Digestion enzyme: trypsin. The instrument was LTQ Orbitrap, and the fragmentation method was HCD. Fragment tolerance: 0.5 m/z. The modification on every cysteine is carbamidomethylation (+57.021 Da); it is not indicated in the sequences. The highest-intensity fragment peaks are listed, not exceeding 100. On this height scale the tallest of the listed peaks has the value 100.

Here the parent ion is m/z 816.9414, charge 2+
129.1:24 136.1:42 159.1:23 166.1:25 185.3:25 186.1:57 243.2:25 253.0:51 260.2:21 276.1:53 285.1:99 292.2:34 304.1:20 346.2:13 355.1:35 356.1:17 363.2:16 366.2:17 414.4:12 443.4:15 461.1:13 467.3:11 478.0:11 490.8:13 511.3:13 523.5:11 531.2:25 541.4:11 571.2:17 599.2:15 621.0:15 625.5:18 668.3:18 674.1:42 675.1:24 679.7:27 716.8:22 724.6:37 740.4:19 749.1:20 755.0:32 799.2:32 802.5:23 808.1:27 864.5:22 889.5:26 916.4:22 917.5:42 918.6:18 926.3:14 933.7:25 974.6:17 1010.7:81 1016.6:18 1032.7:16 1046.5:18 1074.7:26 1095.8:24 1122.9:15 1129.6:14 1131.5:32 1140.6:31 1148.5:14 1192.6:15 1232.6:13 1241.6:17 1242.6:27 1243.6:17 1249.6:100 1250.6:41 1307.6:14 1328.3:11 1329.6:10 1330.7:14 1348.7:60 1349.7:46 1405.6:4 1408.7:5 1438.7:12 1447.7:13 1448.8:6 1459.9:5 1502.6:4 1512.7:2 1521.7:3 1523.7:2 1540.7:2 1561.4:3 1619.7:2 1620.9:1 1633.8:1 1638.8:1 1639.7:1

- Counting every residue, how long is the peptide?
  Residues: 15.

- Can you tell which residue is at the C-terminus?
  It is lysine (K).

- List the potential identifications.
  NAVVGGFVSHYLLEK
Confidence in the match: 0.99

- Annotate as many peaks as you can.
  y1-H2O+ 129.1
immonium Y 136.1
b2+ 186.1
y2+ 276.1
b3+ 285.1
b4-H2O+ 366.2
y11++ 625.5
y13++ 724.6
y6+ 802.5
precursor-H2O++ 808.1
y7+ 889.5
b11+ 1131.5
y10+ 1192.6
y11-NH3+ 1232.6
y11+ 1249.6
y11+ iso1 1250.6
y12-H2O+ 1330.7
y12+ 1348.7
y12+ iso1 1349.7
y13+ 1447.7
y13+ iso1 1448.8

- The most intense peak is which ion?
  It is y11+ at m/z 1249.6: the last 11 residues (GGFVSHYLLEK), charge 1+.

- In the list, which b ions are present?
  b2, b3 and b11.

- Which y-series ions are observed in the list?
  y2, y6, y7, y10, y11, y12 and y13.

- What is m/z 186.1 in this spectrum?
  The peak at m/z 186.1 is the ion b2+, which here means the first 2 residues (NA), charge 1+.